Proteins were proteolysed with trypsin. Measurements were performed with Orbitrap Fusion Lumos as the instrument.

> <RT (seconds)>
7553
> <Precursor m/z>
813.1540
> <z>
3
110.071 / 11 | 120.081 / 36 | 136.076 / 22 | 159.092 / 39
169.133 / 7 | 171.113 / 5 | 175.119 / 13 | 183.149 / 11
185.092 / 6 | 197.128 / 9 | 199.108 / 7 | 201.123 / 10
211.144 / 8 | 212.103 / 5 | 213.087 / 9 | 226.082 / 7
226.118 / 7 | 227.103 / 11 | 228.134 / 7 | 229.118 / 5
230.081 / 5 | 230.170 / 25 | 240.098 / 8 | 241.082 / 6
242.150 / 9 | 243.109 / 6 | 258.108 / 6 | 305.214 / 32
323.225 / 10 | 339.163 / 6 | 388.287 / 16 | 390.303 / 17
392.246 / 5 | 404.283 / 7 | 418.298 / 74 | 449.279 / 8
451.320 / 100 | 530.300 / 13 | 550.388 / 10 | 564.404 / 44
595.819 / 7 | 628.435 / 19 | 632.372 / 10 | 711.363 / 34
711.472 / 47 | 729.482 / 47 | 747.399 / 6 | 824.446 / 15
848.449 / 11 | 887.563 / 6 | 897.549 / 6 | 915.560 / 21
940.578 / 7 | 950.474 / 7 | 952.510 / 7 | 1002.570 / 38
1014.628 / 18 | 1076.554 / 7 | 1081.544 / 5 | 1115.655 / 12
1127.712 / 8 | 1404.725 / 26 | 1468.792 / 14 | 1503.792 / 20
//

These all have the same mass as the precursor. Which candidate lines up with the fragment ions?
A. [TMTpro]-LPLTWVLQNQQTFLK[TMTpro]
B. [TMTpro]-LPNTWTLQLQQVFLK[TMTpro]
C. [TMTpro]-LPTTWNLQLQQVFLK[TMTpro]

The answer is A, [TMTpro]-LPLTWVLQNQQTFLK[TMTpro]. Count of matched b and y ions: 10 for A, 4 for B and 4 for C.

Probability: 99%
Peak annotations:
y1 451.320
y2 564.404
y3 711.472
y5 940.578
b1 418.298
b3 628.435
b4 729.482
b5 915.560
b6 1014.628
b7 1127.712
b5-H2O 897.549
a1 390.303
a5 887.563
internal PL-CO 183.149
internal PL 211.144
internal LQ 242.150
internal QN 243.109
immonium F 120.081
immonium W 159.092
intact tag 305.214